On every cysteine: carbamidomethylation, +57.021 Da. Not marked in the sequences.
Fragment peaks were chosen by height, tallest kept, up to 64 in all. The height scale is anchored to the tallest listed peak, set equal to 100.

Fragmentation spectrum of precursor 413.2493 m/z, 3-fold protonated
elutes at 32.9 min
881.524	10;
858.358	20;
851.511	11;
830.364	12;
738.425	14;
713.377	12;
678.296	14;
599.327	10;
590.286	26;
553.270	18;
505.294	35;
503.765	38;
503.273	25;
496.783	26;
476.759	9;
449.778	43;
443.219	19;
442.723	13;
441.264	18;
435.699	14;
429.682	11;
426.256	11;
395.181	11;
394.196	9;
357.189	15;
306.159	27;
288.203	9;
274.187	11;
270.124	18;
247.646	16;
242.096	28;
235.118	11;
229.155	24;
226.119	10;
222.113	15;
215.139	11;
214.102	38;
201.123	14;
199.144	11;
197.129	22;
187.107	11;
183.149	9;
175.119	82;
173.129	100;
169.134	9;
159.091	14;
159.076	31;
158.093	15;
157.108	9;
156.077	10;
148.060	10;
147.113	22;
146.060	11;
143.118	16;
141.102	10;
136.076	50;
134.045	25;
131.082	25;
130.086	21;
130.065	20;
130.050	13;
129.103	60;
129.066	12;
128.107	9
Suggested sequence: SALKRPVEQPL (speculative)
Measured neutral mass: 1236.726 Da
Identified fragments: {"131.082": "a2", "159.076": "b2", "229.155": "y2", "441.264": "b8²⁺", "496.783": "b9-NH3²⁺", "505.294": "b9²⁺", "881.524": "b8"}

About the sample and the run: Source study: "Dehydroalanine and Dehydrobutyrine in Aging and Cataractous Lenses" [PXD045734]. Species of origin: Homo sapiens. The sample: material: lens fiber cells; extract: urea-insoluble fraction; lens region: outer nucleus. Digestion was done with trypsin. These are HCD spectra acquired on Q Exactive.